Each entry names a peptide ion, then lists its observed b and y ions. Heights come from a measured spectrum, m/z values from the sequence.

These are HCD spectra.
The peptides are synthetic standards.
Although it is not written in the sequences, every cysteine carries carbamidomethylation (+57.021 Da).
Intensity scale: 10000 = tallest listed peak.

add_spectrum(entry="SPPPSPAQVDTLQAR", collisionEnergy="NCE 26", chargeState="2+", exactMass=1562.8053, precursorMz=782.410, mass_to_charge=np.array([175.119, 185.092, 282.145, 379.198, 466.230, 549.799, 588.346, 641.841, 690.367, 738.894, 762.378, 802.442, 976.473, 1098.590, 1185.622, 1282.675, 1379.728]), relInt=np.array([295, 1766, 950, 145, 440, 134, 352, 340, 10000, 1797, 126, 165, 148, 1005, 312, 1302, 2729]), ion=["y(1)", "b(2)", "b(3)", "b(4)", "b(5)", "y(10)++", "y(5)", "y(12)++", "y(13)++", "y(14)++", "b(8)", "y(7)", "b(10)", "y(10)", "y(11)", "y(12)", "y(13)"])

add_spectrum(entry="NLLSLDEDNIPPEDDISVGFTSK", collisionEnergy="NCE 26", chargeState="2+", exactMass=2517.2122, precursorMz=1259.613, mass_to_charge=np.array([228.134, 234.145, 335.193, 341.218, 428.250, 482.261, 539.282, 638.351, 656.361, 696.338, 725.383, 785.404, 838.467, 900.431, 953.494, 1014.474, 1127.558, 1294.616, 1391.669, 1504.753, 1618.796, 1733.823, 1862.865, 1977.892]), relInt=np.array([274, 72, 278, 405, 265, 77, 1011, 286, 123, 81, 600, 95, 130, 461, 305, 893, 2869, 467, 10000, 228, 106, 102, 82, 95]), ion=["b(2)", "y(2)", "y(3)", "b(3)", "b(4)", "y(4)", "y(5)", "y(6)", "b(6)", "y(13)++", "y(7)", "b(7)", "y(8)", "b(8)", "y(9)", "b(9)", "b(10)", "y(12)", "y(13)", "y(14)", "y(15)", "y(16)", "y(17)", "y(18)"])

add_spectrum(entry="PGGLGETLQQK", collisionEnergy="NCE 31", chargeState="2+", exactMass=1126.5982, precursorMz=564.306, mass_to_charge=np.array([147.113, 155.081, 212.103, 275.171, 325.187, 382.208, 403.230, 511.251, 515.780, 516.314, 617.362, 725.383, 746.404, 803.426, 853.441, 973.531, 1030.553]), relInt=np.array([4749, 6279, 7515, 2957, 3530, 1071, 1798, 2229, 1508, 1248, 2822, 1327, 1826, 10000, 1357, 5439, 9067]), ion=["y(1)", "b(2)", "b(3)", "y(2)", "b(4)", "b(5)", "y(3)", "b(6)", "y(10)++", "y(4)", "y(5)", "b(8)", "y(6)", "y(7)", "b(9)", "y(9)", "y(10)"])

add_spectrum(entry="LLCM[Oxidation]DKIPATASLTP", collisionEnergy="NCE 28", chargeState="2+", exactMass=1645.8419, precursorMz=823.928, mass_to_charge=np.array([116.071, 217.118, 227.175, 387.206, 494.254, 534.241, 580.296, 615.815, 649.268, 659.331, 766.397, 767.386, 777.363, 890.447, 1058.537, 1159.585, 1230.622, 1317.654, 1430.738]), relInt=np.array([4380, 9941, 1921, 1483, 984, 1692, 1816, 2397, 958, 3677, 2742, 919, 2333, 10000, 1913, 1504, 1345, 1841, 1196]), ion=["y(1)", "y(2)", "b(2)", "b(3)", "b(8)++", "b(4)", "b(10)++", "b(11)++", "b(5)", "b(12)++", "b(14)++", "y(14)++", "b(6)", "b(7)", "b(9)", "b(10)", "b(11)", "b(12)", "b(13)"])

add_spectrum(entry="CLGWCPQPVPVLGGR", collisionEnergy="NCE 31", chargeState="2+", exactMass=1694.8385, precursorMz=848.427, mass_to_charge=np.array([175.119, 232.140, 274.122, 289.162, 331.143, 402.246, 510.303, 517.223, 590.319, 598.367, 677.253, 794.488, 922.547, 1019.600, 1179.630, 1365.710, 1422.731]), relInt=np.array([477, 170, 1130, 751, 2542, 520, 224, 1080, 562, 3110, 1083, 3186, 211, 10000, 2727, 214, 703]), ion=["y(1)", "y(2)", "b(2)", "y(3)", "b(3)", "y(4)", "y(10)++", "b(4)", "y(11)++", "y(6)", "b(5)", "y(8)", "y(9)", "y(10)", "y(11)", "y(12)", "y(13)"])

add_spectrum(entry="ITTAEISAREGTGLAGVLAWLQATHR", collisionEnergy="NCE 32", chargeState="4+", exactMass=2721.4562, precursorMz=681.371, mass_to_charge=np.array([175.119, 207.116, 215.139, 306.664, 312.178, 363.206, 387.224, 413.226, 456.246, 484.263, 491.764, 516.266, 548.307, 597.841, 612.321, 644.331, 661.870, 698.712, 725.405, 736.391, 736.406, 764.902, 779.421, 814.436, 870.465, 890.479, 911.485, 982.522, 999.536, 1047.564, 1095.606, 1104.106, 1168.627, 1194.674, 1204.146, 1251.696, 1287.654, 1322.733]), relInt=np.array([4331, 558, 7598, 439, 1617, 1437, 586, 2415, 2236, 4385, 2224, 754, 2139, 609, 10000, 1069, 654, 535, 8701, 507, 507, 493, 548, 485, 443, 327, 8047, 7397, 817, 856, 4189, 423, 428, 551, 512, 1138, 419, 558]), ion=["y(1)", "y(3)++", "b(2)", "y(5)++", "y(2)", "y(6)++", "b(4)", "y(3)", "y(7)++", "y(4)", "y(8)++", "b(5)", "y(9)++", "y(10)++", "y(5)", "b(13)++", "y(12)++", "y(20)+++", "y(6)", "b(15)++", "y(21)+++", "b(16)++", "y(22)+++", "b(17)++", "y(25)+++", "y(17)++", "y(7)", "y(8)", "b(20)++", "y(20)++", "y(9)", "y(21)++", "y(22)++", "y(10)", "y(23)++", "y(11)", "b(13)", "y(12)"])

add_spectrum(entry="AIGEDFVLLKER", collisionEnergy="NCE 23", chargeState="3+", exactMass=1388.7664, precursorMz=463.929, mass_to_charge=np.array([175.119, 185.128, 242.150, 273.174, 304.162, 329.716, 371.193, 379.250, 432.257, 452.784, 510.298, 545.341, 574.819, 603.330, 658.425, 659.872, 732.356, 757.493, 904.561, 1019.588]), relInt=np.array([55, 835, 50, 8, 65, 25, 13, 31, 125, 209, 381, 172, 222, 10000, 282, 270, 7, 109, 28, 47]), ion=["y(1)", "b(2)", "b(3)", "y(4)++", "y(2)", "y(5)++", "b(4)", "y(6)++", "y(3)", "y(7)++", "y(8)++", "y(4)", "y(9)++", "y(10)++", "y(5)", "y(11)++", "b(7)", "y(6)", "y(7)", "y(8)"])

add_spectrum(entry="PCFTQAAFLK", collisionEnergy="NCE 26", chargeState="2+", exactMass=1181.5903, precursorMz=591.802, mass_to_charge=np.array([147.113, 258.091, 260.197, 405.159, 407.265, 478.302, 506.207, 543.276, 549.340, 634.265, 677.398, 705.302, 776.340, 778.446, 923.408, 925.514, 1036.492, 1085.545]), relInt=np.array([1993, 7617, 1766, 1742, 1545, 977, 606, 2292, 1320, 498, 1121, 654, 1671, 3799, 1664, 10000, 725, 5127]), ion=["y(1)", "b(2)", "y(2)", "b(3)", "y(3)", "y(4)", "b(4)", "y(9)++", "y(5)", "b(5)", "y(6)", "b(6)", "b(7)", "y(7)", "b(8)", "y(8)", "b(9)", "y(9)"])

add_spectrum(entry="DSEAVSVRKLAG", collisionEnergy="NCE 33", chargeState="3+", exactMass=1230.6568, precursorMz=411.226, mass_to_charge=np.array([147.076, 203.066, 260.160, 272.682, 322.216, 332.109, 365.732, 415.266, 450.785, 515.306, 544.357, 558.822, 643.425, 730.457, 829.525, 900.562]), relInt=np.array([1823, 2358, 224, 178, 363, 192, 6177, 5815, 10000, 2500, 1454, 607, 1589, 9541, 2148, 879]), ion=["y(2)", "b(2)", "y(3)", "y(5)++", "y(6)++", "b(3)", "y(7)++", "y(8)++", "y(9)++", "y(10)++", "y(5)", "y(11)++", "y(6)", "y(7)", "y(8)", "y(9)"])

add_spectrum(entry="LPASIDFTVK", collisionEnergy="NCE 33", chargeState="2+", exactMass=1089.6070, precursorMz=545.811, mass_to_charge=np.array([147.113, 211.144, 282.181, 369.213, 489.269, 494.297, 609.324, 722.408, 809.440, 880.477, 977.530]), relInt=np.array([3486, 2197, 520, 524, 10000, 499, 1149, 576, 3391, 4075, 1759]), ion=["y(1)", "b(2)", "b(3)", "b(4)", "y(9)++", "y(4)", "y(5)", "y(6)", "y(7)", "y(8)", "y(9)"])

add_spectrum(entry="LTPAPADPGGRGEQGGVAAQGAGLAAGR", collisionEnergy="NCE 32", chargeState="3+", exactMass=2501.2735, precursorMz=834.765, mass_to_charge=np.array([175.119, 215.139, 232.140, 303.178, 312.192, 374.215, 383.229, 487.299, 544.320, 615.357, 666.346, 672.379, 731.358, 800.437, 871.474, 918.975, 942.512, 976.488, 1012.007, 1060.533, 1144.578]), relInt=np.array([698, 2036, 426, 459, 189, 871, 433, 302, 1296, 926, 189, 3572, 498, 1686, 1511, 10000, 1328, 449, 310, 1801, 499]), ion=["y(1)", "b(2)", "y(2)", "y(3)", "b(3)", "y(4)", "b(4)", "y(5)", "y(6)", "y(7)", "b(7)", "y(8)", "b(16)++", "y(9)", "y(10)", "y(21)++", "y(11)", "y(22)++", "y(23)++", "y(24)++", "y(26)++"])

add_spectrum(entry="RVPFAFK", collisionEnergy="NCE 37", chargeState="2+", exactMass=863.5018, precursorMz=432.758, mass_to_charge=np.array([147.113, 250.653, 256.177, 294.181, 305.173, 353.230, 365.218, 500.298, 512.287, 571.335, 609.340, 708.408, 718.404]), relInt=np.array([6152, 52, 3333, 2629, 62, 329, 562, 7656, 303, 10000, 358, 72, 1235]), ion=["y(1)", "b(4)++", "b(2)", "y(2)", "y(5)++", "b(3)", "y(3)", "b(4)", "y(4)", "b(5)", "y(5)", "y(6)", "b(6)"])

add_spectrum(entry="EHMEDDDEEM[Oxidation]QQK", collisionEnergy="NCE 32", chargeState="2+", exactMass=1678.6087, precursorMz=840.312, mass_to_charge=np.array([147.113, 267.109, 275.171, 398.149, 403.230, 527.192, 550.265, 565.683, 639.200, 642.219, 679.308, 703.230, 707.261, 757.246, 775.790, 872.273, 923.378, 1001.315, 1038.404, 1130.358, 1153.431, 1277.393, 1282.474, 1405.452, 1413.514]), relInt=np.array([694, 10000, 764, 4343, 623, 864, 1135, 133, 89, 677, 829, 153, 39, 500, 2112, 674, 964, 735, 1157, 754, 1785, 330, 2325, 242, 2891]), ion=["y(1)", "b(2)", "y(2)", "b(3)", "y(3)", "b(4)", "y(4)", "b(9)++", "b(10)++", "b(5)", "y(5)", "b(11)++", "y(11)++", "b(6)", "y(12)++", "b(7)", "y(7)", "b(8)", "y(8)", "b(9)", "y(9)", "b(10)", "y(10)", "b(11)", "y(11)"])